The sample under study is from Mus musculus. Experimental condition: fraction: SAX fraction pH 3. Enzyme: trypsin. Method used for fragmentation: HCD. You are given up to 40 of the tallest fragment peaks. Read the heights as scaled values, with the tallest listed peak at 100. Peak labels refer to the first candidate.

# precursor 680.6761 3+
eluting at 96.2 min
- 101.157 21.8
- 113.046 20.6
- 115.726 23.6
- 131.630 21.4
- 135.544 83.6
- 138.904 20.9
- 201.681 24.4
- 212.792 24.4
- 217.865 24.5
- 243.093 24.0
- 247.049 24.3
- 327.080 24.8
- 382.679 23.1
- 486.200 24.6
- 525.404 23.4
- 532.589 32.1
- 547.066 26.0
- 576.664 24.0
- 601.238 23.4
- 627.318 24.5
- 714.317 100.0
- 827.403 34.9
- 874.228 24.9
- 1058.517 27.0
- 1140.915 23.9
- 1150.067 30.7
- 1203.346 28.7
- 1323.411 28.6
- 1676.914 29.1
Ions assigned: 486.200 = b_5, 601.238 = b_6, 627.318 = y_5, 714.317 = b_7, 827.403 = b_8
Candidate sequences:
  AHYGGDILITSVDAMTTFK 0.90
Modified residues: none
Error: +1.5 ppm
Share of listed intensity explained: 24%
Cleavages seen: 5 of 18
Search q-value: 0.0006
Protein match: Protein kinase C zeta type (Prkcz, Q02956)
Protein positions: 20-38
Taxon: Mus musculus
Residues whose order the peaks leave open: A1-G5, I9-A14, M15-K19